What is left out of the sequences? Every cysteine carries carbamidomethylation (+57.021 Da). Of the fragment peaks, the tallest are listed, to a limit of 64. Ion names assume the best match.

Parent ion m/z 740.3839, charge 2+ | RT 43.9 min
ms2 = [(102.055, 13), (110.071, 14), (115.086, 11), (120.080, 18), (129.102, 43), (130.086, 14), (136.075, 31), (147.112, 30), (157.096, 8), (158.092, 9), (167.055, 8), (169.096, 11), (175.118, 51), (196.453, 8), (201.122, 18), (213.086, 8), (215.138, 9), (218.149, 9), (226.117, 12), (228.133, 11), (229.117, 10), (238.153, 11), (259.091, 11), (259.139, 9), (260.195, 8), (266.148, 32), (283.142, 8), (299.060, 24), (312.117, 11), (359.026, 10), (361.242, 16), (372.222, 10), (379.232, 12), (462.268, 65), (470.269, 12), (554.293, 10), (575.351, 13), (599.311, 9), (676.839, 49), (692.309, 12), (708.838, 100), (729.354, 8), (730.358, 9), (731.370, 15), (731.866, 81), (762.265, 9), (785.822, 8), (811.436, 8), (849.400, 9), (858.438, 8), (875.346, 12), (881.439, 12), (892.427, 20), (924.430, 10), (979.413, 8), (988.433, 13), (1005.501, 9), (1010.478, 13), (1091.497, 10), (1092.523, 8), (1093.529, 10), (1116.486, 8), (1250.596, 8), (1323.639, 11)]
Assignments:
y1	175.118
y7	881.439
y8	1010.478
y11	1323.639
b4	470.269
b5	599.311
b7	849.400
b9	1091.497
y1-17	158.092
y2-17	259.139
y3-17	372.222
p-18^2	731.370
p-17^2	731.866
E immonium	102.055
Y immonium	136.075
First choice: RALEESYQNLTR
Conf.: very strong, 99%
Precursor mass error: +3.7 ppm
Intensity explained: 27%
Backbone bonds with an ion: 6 of 11
Protein match: Abl-interactor 1a (ABI1, A0A671WN77)
Observed mass: 1478.753 Da
Stretches of unproven order: A2-E4, S6-Y7, Q8-N9, L10-T11

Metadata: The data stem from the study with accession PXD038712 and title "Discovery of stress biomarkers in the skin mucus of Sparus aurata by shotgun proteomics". In terms of species, the sample is from Sparus aurata. Sample conditions: material: skin mucus; treatment: hypoxia. Peptides were produced with trypsin as the protease. The instrument used was Q Exactive.